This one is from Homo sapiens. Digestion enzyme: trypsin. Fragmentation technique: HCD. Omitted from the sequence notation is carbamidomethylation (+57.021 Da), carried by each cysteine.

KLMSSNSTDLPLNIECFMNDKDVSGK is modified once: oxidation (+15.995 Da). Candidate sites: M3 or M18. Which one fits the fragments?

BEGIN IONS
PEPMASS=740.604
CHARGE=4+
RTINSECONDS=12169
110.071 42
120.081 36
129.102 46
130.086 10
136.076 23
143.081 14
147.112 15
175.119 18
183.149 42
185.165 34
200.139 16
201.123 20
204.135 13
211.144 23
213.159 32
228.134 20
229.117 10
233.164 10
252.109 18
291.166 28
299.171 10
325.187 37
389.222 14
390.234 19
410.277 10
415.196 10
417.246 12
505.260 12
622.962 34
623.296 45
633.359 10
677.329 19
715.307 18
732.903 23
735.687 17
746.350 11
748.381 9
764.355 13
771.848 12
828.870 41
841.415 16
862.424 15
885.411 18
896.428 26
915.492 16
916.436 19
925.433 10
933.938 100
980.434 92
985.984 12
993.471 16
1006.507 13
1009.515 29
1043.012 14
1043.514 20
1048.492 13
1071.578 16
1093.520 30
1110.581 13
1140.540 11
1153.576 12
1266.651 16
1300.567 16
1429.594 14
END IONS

The site is M3, that is, KLM[+15.9949]SSNSTDLPLNIECFMNDKDVSGK. y14++ at 828.870, y16++ at 933.938 and b9 at 980.434: consistent with M3, not with M18.

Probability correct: 99%
Peak annotations:
| m/z | ion |
|---|---|
| 120.081 | imm. F |
| 129.102 | y1-H2O |
| 130.086 | y1-NH3 |
| 147.112 | y1 |
| 183.149 | int LP-CO |
| 200.139 | int LN-CO |
| 201.123 | int DL-CO |
| 204.135 | y2 |
| 211.144 | int LP |
| 228.134 | int LN |
| 229.117 | int DL |
| 291.166 | y3 |
| 325.187 | int PLN |
| 389.222 | b3 |
| 390.234 | y4 |
| 505.260 | y5 |
| 622.962 | y16+++ |
| 623.296 | y16+++ 13C |
| 633.359 | y6 |
| 677.329 | b6 |
| 715.307 | y12++ |
| 746.350 | b7-H2O |
| 748.381 | y7 |
| 764.355 | b7 |
| 771.848 | y13++ |
| 828.870 | y14++ |
| 862.424 | y8 |
| 885.411 | y15++ |
| 916.436 | b9-CH4SO |
| 925.433 | y16-NH3++ |
| 933.938 | y16++ |
| 980.434 | b9 |
| 993.471 | y9 |
| 1093.520 | b10 |
| 1140.540 | y10 |
| 1300.567 | y11 |
| 1429.594 | y12 |